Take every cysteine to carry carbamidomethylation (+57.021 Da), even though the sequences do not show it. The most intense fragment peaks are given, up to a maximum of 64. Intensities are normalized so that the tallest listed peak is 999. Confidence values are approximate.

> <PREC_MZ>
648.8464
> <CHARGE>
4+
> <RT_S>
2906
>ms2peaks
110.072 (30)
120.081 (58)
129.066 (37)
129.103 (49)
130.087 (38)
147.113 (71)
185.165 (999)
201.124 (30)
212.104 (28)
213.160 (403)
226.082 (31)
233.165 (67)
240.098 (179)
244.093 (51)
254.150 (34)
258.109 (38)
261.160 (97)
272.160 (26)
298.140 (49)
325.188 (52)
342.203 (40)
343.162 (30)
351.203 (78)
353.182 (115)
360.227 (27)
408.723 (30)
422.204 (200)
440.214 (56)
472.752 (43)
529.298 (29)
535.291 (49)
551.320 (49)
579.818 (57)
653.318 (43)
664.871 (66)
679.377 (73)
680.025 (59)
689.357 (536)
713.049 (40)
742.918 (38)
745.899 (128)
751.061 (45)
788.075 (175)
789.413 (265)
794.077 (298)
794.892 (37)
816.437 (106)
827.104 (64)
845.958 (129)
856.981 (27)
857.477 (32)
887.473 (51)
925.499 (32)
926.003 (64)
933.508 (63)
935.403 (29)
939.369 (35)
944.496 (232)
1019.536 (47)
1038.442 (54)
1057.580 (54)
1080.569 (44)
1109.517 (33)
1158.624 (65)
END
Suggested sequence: LVEIVGMHDLGVGITLGAHQSIGFK at M+1 (prob. 90%)
Molecular formula: C117H191N31O33S; Calculated monoisotopic mass: 2590.3941 Da; Matched intensity: 49%; Protein match: Very long-chain specific acyl-CoA dehydrogenase, mitochondrial (ACADVL, P49748); Location: 163-187; Precursor neutral mass: 2591.356 Da (M+1 peak)
Interpreted peaks: 185.165 = a2; 213.160 = b2; 944.496 = y9; 816.437 = y7; 351.203 = y3; 679.377 = y6; 147.113 = y1; 664.871 = y13++; 1158.624 = y11; 926.003 = y18++ iso1; 680.025 = y20+++; 120.081 = imm(F); 579.818 = y11++; 1057.580 = y10; 887.473 = y8; 129.103 = y1-H2O; 551.320 = y5; 1019.536 = y20++; 472.752 = y9++; 342.203 = b3; 713.049 = y21+++; 130.087 = y1-NH3; 742.918 = y15++; 129.066 = int(GA); 254.150 = int(GIT-H2O); 925.499 = y18++; 201.124 = int(SI); 408.723 = y7++; 110.072 = imm(H); 529.298 = y10++; 272.160 = int(GIT)

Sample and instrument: Organism: Homo sapiens. For digestion, trypsin was used. Fragmentation method: HCD.